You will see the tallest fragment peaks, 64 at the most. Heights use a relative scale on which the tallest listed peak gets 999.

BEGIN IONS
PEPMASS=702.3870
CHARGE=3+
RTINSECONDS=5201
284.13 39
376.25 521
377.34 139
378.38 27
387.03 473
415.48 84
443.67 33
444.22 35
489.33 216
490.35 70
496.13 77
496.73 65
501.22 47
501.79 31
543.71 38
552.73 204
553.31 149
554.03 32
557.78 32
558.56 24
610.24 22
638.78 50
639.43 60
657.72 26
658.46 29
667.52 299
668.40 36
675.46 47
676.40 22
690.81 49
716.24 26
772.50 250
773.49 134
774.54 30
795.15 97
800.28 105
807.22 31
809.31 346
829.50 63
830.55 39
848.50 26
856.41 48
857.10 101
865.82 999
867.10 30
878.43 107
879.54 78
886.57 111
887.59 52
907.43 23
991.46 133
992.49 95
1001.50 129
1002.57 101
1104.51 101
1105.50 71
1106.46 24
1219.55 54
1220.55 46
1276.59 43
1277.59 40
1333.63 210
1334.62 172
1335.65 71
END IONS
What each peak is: 376.25 y1 +K[+229.1629]; 489.33 y2 +L; 675.46 y3 +W; 772.50 y4 +P; 387.03 y4++; 829.50 y5 +G; 415.48 y5++; 886.57 y6 +G; 1001.50 y7 +D; 501.22 y7++; 557.78 y8++ +I; 878.43 b6; 991.46 b7 +L; 1104.51 b8 +I; 552.73 b8++; 1219.55 b9 +D; 610.24 b9++; 1276.59 b10 +G; 638.78 b10++; 1333.63 b11 +G; 667.52 b11++; 865.82 b14++ +PWL; 856.41 b14-H2O++; 809.31 y13++ or b13++; 377.34 y1 M+1; 490.35 y2 M+1; 676.40 y3 M+1; 773.49 y4 M+1; 830.55 y5 M+1; 887.59 y6 M+1; 992.49 b7 M+1; 1002.57 y7 M+1; 1105.50 b8 M+1; 1220.55 b9 M+1; 1277.59 b10 M+1; 1334.62 b11 M+1
Candidate sequences:
#1 [+229.1629]-EEFGGELIDGGPWLK[+229.1629] | 99%
Mods: a TMT 6/10/11-plex tag on the N-terminus and a TMT 6/10/11-plex tag on K15; Precursor mass error: +6.9 ppm; Explained intensity: 80%; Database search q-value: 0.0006; Source protein: Isocitrate dehydrogenase [NADP] (icd, P08200); Residues: 251-265; Organism: Escherichia coli; Measured neutral mass: 2104.139 Da; Order taken from the database: E1-E6

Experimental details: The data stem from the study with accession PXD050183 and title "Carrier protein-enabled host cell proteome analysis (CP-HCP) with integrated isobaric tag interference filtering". The sample originates from Escherichia coli. Sample conditions: strain: DH5-alpha; material: cell lysate digest; medium: LB broth. Cleavage enzyme: trypsin. The mass spectrometer used was Orbitrap Fusion, with CID as the fragmentation method. Fragment m/z values are accurate only to about 0.5.